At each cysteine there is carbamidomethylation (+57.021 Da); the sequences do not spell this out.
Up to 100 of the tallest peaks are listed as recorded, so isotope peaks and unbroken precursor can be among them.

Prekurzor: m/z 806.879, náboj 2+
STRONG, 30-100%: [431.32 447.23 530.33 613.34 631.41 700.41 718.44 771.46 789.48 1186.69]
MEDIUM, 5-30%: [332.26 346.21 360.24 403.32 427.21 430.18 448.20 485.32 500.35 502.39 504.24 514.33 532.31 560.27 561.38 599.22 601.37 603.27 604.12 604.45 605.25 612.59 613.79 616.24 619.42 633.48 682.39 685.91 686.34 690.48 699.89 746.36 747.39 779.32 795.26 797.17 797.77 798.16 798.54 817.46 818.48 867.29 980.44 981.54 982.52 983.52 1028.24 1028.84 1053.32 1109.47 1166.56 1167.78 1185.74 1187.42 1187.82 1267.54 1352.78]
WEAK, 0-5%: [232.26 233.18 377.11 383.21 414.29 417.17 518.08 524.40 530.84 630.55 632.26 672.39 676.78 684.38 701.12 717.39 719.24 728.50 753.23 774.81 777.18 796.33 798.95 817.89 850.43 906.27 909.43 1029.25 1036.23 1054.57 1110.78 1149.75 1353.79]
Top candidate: LFNEEYADAITNGR
Estimated probability: 99%
Runners-up: n/a
Modified residues: none
Elemental formula: C70H105N19O25
Calculated mass: 1611.7529 Da
Matched intensity: 35%
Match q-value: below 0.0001
Residues whose order the peaks leave open: L1-F2, N3-E4, G13-R14
Explained peaks: 232.26 [y2], 346.21 [y3], 430.18 [y4-NH3], 447.23 [y4], 448.20 [y4 isotope], 504.24 [b4], 560.27 [y5], 605.25 [a5], 613.34 [y6-H2O], 616.24 [b5-NH3], 631.41 [y6], 632.26 [y6 isotope], 633.48 [b5], 676.78 [y12++], 746.36 [y7], 747.39 [y7 isotope], 779.32 [b6-NH3], 796.33 [b6], 798.16 [precursor-H2O++], 817.46 [y8], 850.43 [b7-NH3], 867.29 [b7], 980.44 [y9], 981.54 [y9 isotope], 1053.32 [b9], 1109.47 [y10], 1166.56 [b10], 1267.54 [b11], 1352.78 [y12], 1353.79 [y12 isotope]

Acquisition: Sample: Prymnesium parvum. The digesting enzyme was trypsin. Data were collected with CID fragmentation on Orbitrap Fusion. MS2 resolution: low (0.5 m/z tolerance).